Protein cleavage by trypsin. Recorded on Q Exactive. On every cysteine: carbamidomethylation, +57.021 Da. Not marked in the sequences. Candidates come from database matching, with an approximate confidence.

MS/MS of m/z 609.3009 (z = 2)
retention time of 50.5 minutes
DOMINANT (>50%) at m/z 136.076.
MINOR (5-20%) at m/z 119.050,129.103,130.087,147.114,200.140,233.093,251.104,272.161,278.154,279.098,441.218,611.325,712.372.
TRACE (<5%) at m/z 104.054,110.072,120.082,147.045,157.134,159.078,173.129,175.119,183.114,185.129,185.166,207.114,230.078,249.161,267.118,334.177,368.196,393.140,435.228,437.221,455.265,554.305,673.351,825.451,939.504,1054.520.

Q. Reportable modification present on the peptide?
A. Nope.

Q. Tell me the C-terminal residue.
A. K (lysine).

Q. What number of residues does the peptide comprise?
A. 10 residues long.

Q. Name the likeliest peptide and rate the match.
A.
1) YDNLTGLYMK (prob. 99%)

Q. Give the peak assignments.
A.
104.054	immonium M
129.103	y1-H2O+
130.087	y1-NH3+
136.076	immonium Y
147.114	y1+
159.078	int(TG)
230.078	int(DN)
251.104	a2+
272.161	int(LTG)
278.154	y2+
279.098	b2+
334.177	int(GLY)
393.140	b3+
435.228	int(TGLY)
441.218	y3+
554.305	y4+
611.325	y5+
712.372	y6+
825.451	y7+
939.504	y8+
1054.520	y9+

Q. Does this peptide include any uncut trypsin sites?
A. Count: 0.

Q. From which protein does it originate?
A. Histidine--tRNA ligase (hisS, A0AAE6M688, Treponema phagedenis), residues 306 to 315 (other genes whose proteins hold it: 2).

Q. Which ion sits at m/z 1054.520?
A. At m/z 1054.520 the ion is y9+, which denotes the last 9 residues (DNLTGLYMK), charge 1+.